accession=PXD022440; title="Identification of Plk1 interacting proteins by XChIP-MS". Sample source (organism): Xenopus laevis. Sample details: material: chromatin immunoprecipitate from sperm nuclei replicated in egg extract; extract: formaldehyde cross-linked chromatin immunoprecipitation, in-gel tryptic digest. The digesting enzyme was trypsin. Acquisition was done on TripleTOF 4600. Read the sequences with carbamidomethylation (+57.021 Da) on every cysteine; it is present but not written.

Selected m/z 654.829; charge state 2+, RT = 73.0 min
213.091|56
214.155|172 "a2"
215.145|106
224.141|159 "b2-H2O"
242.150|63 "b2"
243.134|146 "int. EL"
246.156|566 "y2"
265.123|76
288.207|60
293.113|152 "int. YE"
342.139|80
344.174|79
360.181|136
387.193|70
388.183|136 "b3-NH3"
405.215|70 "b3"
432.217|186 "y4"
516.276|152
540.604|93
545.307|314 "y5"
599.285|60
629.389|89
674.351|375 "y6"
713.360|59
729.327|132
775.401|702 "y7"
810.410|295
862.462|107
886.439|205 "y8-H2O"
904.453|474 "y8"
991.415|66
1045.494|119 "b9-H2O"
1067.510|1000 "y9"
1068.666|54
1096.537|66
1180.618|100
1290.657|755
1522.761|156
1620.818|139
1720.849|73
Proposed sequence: QLYETELADAR
Assignment confidence: 99%
Formula: C56H89N15O21
Calculated mass: 1307.6357 Da
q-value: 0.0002